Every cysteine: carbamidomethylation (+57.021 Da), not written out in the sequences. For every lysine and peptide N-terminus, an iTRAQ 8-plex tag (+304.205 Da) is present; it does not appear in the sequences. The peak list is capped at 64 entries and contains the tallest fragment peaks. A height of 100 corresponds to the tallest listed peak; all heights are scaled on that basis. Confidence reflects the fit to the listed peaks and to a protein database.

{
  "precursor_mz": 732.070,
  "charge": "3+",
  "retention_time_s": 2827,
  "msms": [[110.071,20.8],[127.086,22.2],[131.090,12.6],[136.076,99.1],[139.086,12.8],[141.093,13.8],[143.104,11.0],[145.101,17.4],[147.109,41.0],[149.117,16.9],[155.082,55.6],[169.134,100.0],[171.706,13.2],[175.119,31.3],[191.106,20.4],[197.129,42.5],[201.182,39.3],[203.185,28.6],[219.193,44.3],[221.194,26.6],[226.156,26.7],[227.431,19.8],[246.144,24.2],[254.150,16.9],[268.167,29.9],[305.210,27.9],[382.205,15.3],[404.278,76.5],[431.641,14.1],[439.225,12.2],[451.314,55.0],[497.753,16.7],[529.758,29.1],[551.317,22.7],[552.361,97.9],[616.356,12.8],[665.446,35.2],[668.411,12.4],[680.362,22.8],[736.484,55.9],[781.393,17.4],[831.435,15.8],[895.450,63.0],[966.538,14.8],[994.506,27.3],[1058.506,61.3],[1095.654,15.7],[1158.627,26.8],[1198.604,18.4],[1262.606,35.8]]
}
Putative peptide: VM(+15.99)ETNYFGPVALTK (99%)
Chemical formula: C86[13C]14H160N22[15N]2O28S
Calculated monoisotopic mass: 2193.1965 Da
Protein's organism: Capra hircus
Order taken from the database: F7-G8, P9-V10
Assignments:
451.314 y1
552.361 y2
665.446 y3
736.484 y4
404.278 b1
551.317 b2
680.362 b3
781.393 b4
895.450 b5
1058.506 b6
1262.606 b8
268.167 y2-17(2+)
616.356 b3-64
994.506 b6-64
1198.604 b8-64
127.086 internal-GP-28
155.082 internal-GP
169.134 internal-PV-28
197.129 internal-PV
254.150 internal-GPV
136.076 Y immonium
305.210 cleaved tag

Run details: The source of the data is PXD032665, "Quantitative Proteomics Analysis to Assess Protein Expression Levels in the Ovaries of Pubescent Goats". Species: Capra hircus. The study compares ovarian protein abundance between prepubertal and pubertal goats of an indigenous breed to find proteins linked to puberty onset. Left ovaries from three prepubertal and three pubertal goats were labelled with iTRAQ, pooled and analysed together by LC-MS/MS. The digest was prepared with trypsin. Tandem mass spectra were obtained on Q Exactive HF.